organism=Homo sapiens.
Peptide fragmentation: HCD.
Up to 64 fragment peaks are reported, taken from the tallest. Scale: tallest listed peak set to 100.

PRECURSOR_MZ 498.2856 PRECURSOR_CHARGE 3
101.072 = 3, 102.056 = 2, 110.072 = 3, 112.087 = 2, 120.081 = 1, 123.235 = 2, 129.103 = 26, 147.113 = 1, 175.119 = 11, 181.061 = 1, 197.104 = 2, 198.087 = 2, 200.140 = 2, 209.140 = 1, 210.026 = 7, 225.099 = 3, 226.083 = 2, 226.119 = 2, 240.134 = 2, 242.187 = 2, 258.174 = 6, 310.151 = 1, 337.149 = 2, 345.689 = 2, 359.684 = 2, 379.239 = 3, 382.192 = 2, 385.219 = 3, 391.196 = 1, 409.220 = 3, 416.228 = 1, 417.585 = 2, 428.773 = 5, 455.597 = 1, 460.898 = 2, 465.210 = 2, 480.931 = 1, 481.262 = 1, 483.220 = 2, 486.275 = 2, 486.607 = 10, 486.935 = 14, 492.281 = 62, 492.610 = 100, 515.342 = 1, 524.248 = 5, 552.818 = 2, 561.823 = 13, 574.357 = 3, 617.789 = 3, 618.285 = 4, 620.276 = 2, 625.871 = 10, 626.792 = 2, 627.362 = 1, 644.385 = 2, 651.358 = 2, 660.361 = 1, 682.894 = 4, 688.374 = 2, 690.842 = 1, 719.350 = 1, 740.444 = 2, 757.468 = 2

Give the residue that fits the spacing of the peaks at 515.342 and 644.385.
Observed 129.043, residue mass 129.043, matched to glutamate (E).

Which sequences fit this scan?
QNKEHVIEALRR
ID confidence: near certain
Next best: -

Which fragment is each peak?
101.072 → a1
102.056 → immonium E
110.072 → immonium H
112.087 → immonium R-17
175.119 → y1
225.099 → b2-18
226.083 → b2-17
258.174 → y4^2
310.151 → b5-18^2
359.684 → b6-18^2
379.239 → y6^2
416.228 → b7-18^2
417.585 → y10^3
428.773 → y7^2
455.597 → y11^3
483.220 → b4-17
492.281 → precursor-18^3
492.610 → precursor-17^3
515.342 → y4
552.818 → y9-18^2
561.823 → y9^2
620.276 → b5-17
625.871 → y10^2
627.362 → y5-17
644.385 → y5
651.358 → b11-17^2
682.894 → y11^2
719.350 → b6-17
740.444 → y6-17
757.468 → y6